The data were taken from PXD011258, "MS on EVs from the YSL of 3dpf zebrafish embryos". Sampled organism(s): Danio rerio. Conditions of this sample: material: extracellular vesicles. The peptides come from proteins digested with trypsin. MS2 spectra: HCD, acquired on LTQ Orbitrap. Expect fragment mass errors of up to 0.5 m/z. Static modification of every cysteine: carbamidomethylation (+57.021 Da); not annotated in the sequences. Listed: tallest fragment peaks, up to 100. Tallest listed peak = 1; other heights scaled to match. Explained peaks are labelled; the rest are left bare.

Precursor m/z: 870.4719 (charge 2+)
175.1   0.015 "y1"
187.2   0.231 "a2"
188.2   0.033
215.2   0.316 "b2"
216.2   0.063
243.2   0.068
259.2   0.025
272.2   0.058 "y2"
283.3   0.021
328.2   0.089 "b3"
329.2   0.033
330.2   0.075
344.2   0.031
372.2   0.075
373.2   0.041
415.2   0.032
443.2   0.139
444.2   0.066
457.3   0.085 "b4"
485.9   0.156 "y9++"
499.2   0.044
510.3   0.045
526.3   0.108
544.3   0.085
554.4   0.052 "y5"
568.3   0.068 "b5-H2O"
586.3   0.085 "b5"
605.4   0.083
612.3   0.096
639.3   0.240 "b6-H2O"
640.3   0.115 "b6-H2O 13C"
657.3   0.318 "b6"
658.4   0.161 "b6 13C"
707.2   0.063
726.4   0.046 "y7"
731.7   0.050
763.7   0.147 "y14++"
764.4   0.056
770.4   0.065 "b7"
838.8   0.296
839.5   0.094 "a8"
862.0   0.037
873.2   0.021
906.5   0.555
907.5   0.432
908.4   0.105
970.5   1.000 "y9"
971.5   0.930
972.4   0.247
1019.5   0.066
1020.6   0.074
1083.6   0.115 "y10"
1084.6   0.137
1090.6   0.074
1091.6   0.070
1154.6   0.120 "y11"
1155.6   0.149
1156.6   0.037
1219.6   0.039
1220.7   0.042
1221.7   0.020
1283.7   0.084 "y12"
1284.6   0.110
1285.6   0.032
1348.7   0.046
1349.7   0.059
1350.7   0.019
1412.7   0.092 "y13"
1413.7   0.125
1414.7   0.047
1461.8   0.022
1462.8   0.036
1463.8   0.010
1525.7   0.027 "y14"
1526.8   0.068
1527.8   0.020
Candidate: TIIEEAIPM(+15.99)ATGPKPR 0.99
Elemental formula: C76H130N20O24S
Theoretical neutral mass: 1738.9288 Da
Precursor mass error: +0.3 ppm
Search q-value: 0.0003
Precursor neutral mass: 1738.929 Da
Residues whose order the peaks leave open: T1-I2, P8-M9, A10-T11, G12-K14